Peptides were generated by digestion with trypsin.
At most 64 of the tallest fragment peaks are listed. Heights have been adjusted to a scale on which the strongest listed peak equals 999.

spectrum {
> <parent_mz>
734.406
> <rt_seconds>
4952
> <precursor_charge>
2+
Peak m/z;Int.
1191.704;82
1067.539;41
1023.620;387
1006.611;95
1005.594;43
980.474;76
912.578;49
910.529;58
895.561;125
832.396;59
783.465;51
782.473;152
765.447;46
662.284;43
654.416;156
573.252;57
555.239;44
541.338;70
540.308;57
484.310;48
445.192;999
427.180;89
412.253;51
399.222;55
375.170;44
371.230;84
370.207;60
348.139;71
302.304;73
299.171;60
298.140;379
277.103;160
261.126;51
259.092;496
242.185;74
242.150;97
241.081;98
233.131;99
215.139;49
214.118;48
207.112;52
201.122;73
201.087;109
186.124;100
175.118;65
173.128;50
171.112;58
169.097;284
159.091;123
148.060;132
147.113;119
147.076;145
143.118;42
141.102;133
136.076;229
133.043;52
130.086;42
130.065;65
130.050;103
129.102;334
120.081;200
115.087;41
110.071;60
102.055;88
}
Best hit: LKELGLQLQPAEE
Probability correct: 99%
Alternatives: none
Mods: none
Elemental formula: C65H110N16O22
Theoretical neutral mass: 1466.7981 Da
Explained intensity: 63%
Neutral mass: 1466.797 Da
Residues whose order the peaks leave open: L1-K2
Identified fragments:
y1 148.060
y2 277.103
y3 348.139
y4 445.192
y5 573.252
b2 242.185
b3 371.230
b4 484.310
b5 541.338
b6 654.416
b7 782.473
b8 895.561
b9 1023.620
b11 1191.704
y1-H2O 130.050
y2-H2O 259.092
y4-H2O 427.180
y5-H2O 555.239
b7-NH3 765.447
b9-H2O 1005.594
internal PA-CO 141.102
internal LG-CO 143.118
internal PA 169.097
internal LG 171.112
internal AE 201.087
internal LQ 242.150
internal PAE 298.140
internal GLQ 299.171
internal QLQ 370.207
internal LGLQ 412.253
imm E 102.055